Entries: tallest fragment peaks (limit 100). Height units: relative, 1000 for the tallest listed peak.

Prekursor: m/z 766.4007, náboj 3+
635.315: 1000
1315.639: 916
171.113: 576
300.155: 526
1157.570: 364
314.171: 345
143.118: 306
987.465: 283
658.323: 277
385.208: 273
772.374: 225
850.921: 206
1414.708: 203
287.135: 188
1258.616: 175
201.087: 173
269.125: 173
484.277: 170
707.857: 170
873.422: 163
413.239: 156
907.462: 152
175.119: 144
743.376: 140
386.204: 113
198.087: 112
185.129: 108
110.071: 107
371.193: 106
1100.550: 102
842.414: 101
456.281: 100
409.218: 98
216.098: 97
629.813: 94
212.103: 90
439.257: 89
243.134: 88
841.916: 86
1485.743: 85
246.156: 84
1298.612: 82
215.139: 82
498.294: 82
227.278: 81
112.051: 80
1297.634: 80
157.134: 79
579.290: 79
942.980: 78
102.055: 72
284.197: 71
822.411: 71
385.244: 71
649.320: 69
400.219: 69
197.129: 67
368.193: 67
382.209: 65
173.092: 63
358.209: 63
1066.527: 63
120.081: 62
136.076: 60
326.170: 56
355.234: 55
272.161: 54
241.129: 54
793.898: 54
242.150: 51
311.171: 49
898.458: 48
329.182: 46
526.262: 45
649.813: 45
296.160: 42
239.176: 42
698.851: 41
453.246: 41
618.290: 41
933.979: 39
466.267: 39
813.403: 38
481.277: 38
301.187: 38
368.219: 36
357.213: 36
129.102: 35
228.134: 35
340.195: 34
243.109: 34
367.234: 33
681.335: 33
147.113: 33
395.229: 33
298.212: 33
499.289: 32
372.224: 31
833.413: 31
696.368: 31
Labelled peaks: 175.12: y1, 246.16: y2, 409.22: y3, 635.32: y5, 772.37: y6, 873.42: y7, 987.47: y8, 1100.55: y9, 1157.57: y10, 579.29: y10++, 1258.62: y11, 629.81: y11++, 1315.64: y12, 658.32: y12++, 1414.71: y13, 707.86: y13++, 1485.74: y14, 743.38: y14++, 793.90: y15++, 822.41: y16++, 850.92: y17++, 907.46: y18++, 942.98: y19++, 171.11: b2, 300.16: b3, 413.24: b4, 484.28: b5, 618.29: y5-NH3, 1297.63: y12-H2O, 1298.61: y12-NH3, 649.32: y12-H2O++, 649.81: y12-NH3++, 698.85: y13-H2O++, 813.40: y16-H2O++, 841.92: y17-H2O++, 842.41: y17-NH3++, 898.46: y18-H2O++, 933.98: y19-H2O++, 395.23: b4-H2O, 466.27: b5-H2O, 143.12: a2, 272.16: a3, 385.24: a4, 456.28: a5, 157.13: internal-LA-CO, 173.09: internal-TA, 185.13: internal-LA, 198.09: internal-NT-H2O, 201.09: internal-AE, 215.14: internal-EL-CO, 216.10: internal-NT, 228.13: internal-LN, 242.15: internal-ALG, 243.13: internal-EL, 287.14: internal-GGTA, 296.16: internal-AEL-H2O, 298.21: internal-LAL, 311.17: internal-LNT-H2O, 314.17: internal-AEL, 329.18: internal-LNT, 355.23: internal-LALG, 385.21: internal-AELA, 386.20: internal-TGLN, 102.06: E immonium, 110.07: H immonium, 136.08: Y immonium
Call: VAELALGGTAVGTGLNTHPEYAR (confidence 0.99)
Mods: none
Formula: C100H161N29O33
Error: -0.4 ppm
Bond coverage: 20 of 22
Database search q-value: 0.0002
Neutral mass: 2296.180 Da

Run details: For digestion, trypsin was used. Fragmentation method: HCD.